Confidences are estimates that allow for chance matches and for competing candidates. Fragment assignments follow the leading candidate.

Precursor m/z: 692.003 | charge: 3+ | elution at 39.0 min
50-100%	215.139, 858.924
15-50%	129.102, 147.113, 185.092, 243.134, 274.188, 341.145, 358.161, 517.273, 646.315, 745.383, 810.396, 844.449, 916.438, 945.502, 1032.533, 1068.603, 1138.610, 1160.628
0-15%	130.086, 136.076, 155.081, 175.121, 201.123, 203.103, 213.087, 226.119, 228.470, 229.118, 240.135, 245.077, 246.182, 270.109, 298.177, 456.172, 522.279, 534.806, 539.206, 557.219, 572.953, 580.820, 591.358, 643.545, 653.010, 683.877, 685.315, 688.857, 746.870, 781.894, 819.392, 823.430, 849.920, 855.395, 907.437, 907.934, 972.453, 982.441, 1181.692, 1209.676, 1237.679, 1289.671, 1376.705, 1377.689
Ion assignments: int. PG (155.081); y(1) (175.121); int. DP-CO (185.092); int. TV (201.123); int. DP (213.087); a(2) (215.139); int. PGA (226.119); int. VE (229.118); b(2) (243.134); int. ED (245.077); int. DPG (270.109); y(2) (274.188); int. DPGA (341.145); b(3) (358.161); y(5) (517.273); int. PGADSE (557.219); y(17)+++ (572.953); y(11)++ (580.820); y(6) (646.315); y(13)++ (688.857); y(7) (745.383); y(15)++ (781.894); y(16)++ (810.396); y(8) (844.449); y(17)-H2O++ (849.920); y(17)++ (858.924); y(18)-H2O++ (907.437); y(18)-NH3++ (907.934); y(18)++ (916.438); y(9) (945.502); y(19)-NH3++ (972.453); y(10) (1032.533); y(11) (1160.628); y(12) (1289.671); y(13) (1376.705)
Suggested sequence: LEDPGADSEKSTVVEGGEVR [near certain]
Modifications: none; Calculated mass: 2072.9862 Da; Cleavages seen: 15 of 19; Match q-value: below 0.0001; From protein: Homeobox protein DLX-1 (DLX1, P56177); Precursor neutral mass: 2072.987 Da

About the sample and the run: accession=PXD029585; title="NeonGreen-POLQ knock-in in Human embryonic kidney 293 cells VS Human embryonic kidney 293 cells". Sample from Homo sapiens. Conditions of this sample: strain: HEK-293T; material: nuclear extract; extract: mNeonGreen-Trap immunoprecipitation. The protease here was trypsin. Instrument: Orbitrap Exploris 480 (fragmentation by HCD).